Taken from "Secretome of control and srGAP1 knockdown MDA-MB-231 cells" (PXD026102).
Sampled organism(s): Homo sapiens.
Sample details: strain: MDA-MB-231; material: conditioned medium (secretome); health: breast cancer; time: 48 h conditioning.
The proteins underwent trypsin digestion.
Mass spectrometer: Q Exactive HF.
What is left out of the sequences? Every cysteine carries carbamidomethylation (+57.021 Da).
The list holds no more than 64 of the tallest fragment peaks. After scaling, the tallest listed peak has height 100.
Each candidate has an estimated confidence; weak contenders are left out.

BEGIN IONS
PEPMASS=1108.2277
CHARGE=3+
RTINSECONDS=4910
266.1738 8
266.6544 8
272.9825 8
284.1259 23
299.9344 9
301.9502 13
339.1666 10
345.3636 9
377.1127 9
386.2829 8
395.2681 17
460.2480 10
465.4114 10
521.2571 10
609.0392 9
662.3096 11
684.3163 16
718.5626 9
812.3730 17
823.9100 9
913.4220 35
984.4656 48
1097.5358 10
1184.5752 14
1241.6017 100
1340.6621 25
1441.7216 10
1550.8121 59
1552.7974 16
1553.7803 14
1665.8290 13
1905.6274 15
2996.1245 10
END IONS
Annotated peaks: 284.1259 [internal PAD], 377.1127 [internal TDC], 395.2681 [b4-H2O+], 521.2571 [y4+], 684.3163 [y5+], 812.3730 [y6+], 913.4220 [y7+], 984.4656 [y8+], 1097.5358 [y9+], 1184.5752 [y10+], 1241.6017 [y11+], 1340.6621 [y12+], 1550.8121 [y14+], 1665.8290 [y15+]
Candidates, best first:
- VLLSICSLLTDCNPADPLVGSIATQYMTNR, probability 90%
Molecular formula: C142H236N38O47S3
Calculated monoisotopic mass: 3321.6407 Da
Precursor error: +6.2 ppm
Explained intensity: 67%
Cleavages seen: 11 of 29
Order not fixed by the main ion series: V1-A15, P17-L18, M27-R30